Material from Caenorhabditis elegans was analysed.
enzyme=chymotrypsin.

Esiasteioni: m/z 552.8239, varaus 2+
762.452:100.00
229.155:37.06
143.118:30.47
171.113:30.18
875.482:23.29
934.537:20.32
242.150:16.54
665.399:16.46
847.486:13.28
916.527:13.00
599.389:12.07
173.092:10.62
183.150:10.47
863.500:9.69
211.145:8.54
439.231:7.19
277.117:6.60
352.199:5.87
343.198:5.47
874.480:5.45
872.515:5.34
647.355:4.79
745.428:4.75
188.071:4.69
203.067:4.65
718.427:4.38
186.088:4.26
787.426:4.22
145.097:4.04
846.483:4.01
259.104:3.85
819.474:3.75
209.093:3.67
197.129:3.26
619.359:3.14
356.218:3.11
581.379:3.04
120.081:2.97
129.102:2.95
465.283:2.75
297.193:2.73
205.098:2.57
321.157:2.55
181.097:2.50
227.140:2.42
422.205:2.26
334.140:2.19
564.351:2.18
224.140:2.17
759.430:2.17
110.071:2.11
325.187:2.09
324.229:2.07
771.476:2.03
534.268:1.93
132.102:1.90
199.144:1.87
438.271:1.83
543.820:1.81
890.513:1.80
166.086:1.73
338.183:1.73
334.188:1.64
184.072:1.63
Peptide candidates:
#1 GIATPIITRY (99%)
Mass error: -0.6 ppm
Share of listed intensity explained: 60%
Cleavages seen: 6 of 9
Order not shown by the fragments: G1-I2, R9-Y10
Ion assignments:
762.452:100.00 [y6]
229.155:37.06 [?]
143.118:30.47 [a2]
171.113:30.18 [b2]
875.482:23.29 [?]
934.537:20.32 [y8]
242.150:16.54 [b3]
665.399:16.46 [y5]
847.486:13.28 [?]
916.527:13.00 [y8-18]
599.389:12.07 [?]
173.092:10.62 [int. AT]
183.150:10.47 [int. PI-28]
863.500:9.69 [y7]
211.145:8.54 [int. PI]
439.231:7.19 [y3]
277.117:6.60 [?]
352.199:5.87 [?]
343.198:5.47 [b4]
874.480:5.45 [?]
872.515:5.34 [?]
647.355:4.79 [?]
745.428:4.75 [y6-17]
188.071:4.69 [?]
203.067:4.65 [?]
718.427:4.38 [?]
186.088:4.26 [?]
787.426:4.22 [?]
145.097:4.04 [int. AT-28]
846.483:4.01 [?]
259.104:3.85 [?]
819.474:3.75 [?]
209.093:3.67 [?]
197.129:3.26 [?]
619.359:3.14 [?]
356.218:3.11 [?]
581.379:3.04 [int. PIITR]
120.081:2.97 [?]
129.102:2.95 [?]
465.283:2.75 [?]
297.193:2.73 [?]
205.098:2.57 [?]
321.157:2.55 [y2-17]
181.097:2.50 [?]
227.140:2.42 [?]
422.205:2.26 [y3-17]
334.140:2.19 [?]
564.351:2.18 [?]
224.140:2.17 [b3-18]
759.430:2.17 [?]
110.071:2.11 [?]
325.187:2.09 [b4-18]
324.229:2.07 [int. PII]
771.476:2.03 [?]
534.268:1.93 [?]
132.102:1.90 [?]
199.144:1.87 [?]
438.271:1.83 [?]
543.820:1.81 [p-18^2]
890.513:1.80 [?]
166.086:1.73 [?]
338.183:1.73 [y2]
334.188:1.64 [?]
184.072:1.63 [?]